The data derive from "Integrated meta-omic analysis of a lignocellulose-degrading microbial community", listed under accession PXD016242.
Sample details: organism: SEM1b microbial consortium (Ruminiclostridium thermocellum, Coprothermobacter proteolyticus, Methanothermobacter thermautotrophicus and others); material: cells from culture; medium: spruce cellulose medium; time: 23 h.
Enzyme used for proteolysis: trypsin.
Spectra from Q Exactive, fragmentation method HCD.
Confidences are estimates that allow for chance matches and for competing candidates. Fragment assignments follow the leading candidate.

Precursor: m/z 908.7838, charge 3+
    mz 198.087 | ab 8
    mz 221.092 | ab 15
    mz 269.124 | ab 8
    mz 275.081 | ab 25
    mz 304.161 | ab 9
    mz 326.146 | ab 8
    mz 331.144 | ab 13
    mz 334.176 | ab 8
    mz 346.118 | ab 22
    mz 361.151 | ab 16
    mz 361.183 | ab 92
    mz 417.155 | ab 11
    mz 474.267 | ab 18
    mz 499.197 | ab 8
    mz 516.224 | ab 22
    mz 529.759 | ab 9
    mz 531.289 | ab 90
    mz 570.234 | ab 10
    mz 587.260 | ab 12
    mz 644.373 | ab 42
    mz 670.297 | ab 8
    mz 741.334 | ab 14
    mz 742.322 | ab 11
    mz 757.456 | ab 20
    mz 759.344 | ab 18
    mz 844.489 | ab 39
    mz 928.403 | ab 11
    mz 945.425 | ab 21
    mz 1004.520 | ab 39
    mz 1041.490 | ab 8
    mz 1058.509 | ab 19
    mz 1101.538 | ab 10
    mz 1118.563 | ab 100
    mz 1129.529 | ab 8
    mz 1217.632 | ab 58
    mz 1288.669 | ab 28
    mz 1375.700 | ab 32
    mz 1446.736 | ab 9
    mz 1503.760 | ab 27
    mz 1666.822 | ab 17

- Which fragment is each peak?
  304.161 [y2]; 361.183 [y3]; 474.267 [y4]; 531.289 [y5]; 644.373 [y6]; 757.456 [y7]; 844.489 [y8]; 1004.520 [y9]; 1118.563 [y10]; 1217.632 [y11]; 1288.669 [y12]; 1375.700 [y13]; 1446.736 [y14]; 1503.760 [y15]; 1666.822 [y16]; 331.144 [b3]; 516.224 [b5]; 587.260 [b6]; 759.344 [b8]; 945.425 [b9]; 1058.509 [b10]; 1101.538 [y10-NH3]; 499.197 [b5-NH3]; 570.234 [b6-NH3]; 670.297 [b7-H2O]; 741.334 [b8-H2O]; 742.322 [b8-NH3]; 928.403 [b9-NH3]; 1041.490 [b10-NH3]; 221.092 [YG internal]; 275.081 [C(cam)N internal]; 334.176 [LYG internal]; 346.118 [C(cam)NA internal]; 361.151 [C(cam)SL internal]; 417.155 [C(cam)NAA internal]

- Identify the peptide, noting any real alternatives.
  1. AVC(cam)NAATAWLYGASAVNC(cam)SLLGIGER: almost certain

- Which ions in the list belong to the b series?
  b3, b5, b6, b8, b9 and b10.

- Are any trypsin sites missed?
  Missed sites: 0.